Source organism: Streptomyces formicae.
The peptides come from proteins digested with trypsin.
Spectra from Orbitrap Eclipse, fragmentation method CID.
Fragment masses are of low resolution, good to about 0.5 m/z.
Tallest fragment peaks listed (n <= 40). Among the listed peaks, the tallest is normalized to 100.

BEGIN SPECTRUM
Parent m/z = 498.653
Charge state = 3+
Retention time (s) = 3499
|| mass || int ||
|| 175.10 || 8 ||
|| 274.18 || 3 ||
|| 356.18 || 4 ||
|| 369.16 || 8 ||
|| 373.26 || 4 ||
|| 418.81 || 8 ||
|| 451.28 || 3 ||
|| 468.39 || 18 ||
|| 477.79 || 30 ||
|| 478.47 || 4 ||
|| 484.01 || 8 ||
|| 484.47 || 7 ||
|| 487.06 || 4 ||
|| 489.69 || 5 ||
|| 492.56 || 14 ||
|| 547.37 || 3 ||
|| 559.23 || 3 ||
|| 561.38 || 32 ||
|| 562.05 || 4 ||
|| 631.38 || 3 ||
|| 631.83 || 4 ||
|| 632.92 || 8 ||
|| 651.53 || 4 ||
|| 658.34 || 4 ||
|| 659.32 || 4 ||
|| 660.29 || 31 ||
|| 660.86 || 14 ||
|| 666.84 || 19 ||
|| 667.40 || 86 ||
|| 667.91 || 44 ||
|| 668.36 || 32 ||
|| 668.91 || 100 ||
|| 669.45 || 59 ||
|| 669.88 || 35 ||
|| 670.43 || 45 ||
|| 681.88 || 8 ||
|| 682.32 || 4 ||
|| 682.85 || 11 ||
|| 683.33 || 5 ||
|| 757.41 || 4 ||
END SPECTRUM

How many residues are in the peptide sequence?
7 amino acid residues.

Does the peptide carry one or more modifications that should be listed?
Yes: a TMTpro tag on the N-terminus and a TMTpro tag on K1.

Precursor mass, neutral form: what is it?
It comes to 1492.937 Da, via (m/z − 1.00728) × 3.

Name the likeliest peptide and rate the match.
(tmtpro)-K(tmtpro)VVWPTR
Probability: 99%

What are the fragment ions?
y1: 175.10
y3: 373.26
y4: 559.23
y5: 658.34
y6: 757.41
b1^2: 369.16
b2^2: 418.81
b3^2: 468.39
b4^2: 561.38
b6^2: 660.29
y3-NH3: 356.18
prec-H2O^3: 492.56